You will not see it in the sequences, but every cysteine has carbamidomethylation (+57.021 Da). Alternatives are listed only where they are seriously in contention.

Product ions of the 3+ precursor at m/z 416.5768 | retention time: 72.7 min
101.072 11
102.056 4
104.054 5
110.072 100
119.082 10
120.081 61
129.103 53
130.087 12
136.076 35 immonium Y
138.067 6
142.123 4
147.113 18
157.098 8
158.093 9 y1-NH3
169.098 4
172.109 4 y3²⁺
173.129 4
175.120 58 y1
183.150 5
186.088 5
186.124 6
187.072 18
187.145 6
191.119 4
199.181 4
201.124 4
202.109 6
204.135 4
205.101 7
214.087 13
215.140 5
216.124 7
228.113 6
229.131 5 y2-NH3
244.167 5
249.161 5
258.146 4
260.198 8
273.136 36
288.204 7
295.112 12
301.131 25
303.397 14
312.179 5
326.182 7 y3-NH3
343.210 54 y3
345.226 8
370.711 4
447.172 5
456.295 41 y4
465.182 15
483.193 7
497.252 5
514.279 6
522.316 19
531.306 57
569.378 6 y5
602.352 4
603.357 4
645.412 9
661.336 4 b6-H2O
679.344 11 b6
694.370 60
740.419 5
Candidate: VKYSNSILPAR, 0.90
Formula: C56H94N16O16; Mass error: +4.2 ppm; Backbone bonds with an ion: 4 of 10; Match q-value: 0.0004; Protein: LP12049p (Dmel\CG5506, Q9VVM2); Protein positions: 58-68

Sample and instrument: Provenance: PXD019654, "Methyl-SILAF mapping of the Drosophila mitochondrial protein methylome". The sample analysed here came from Drosophila melanogaster. The protease used was trypsin. Peptides were fragmented with HCD.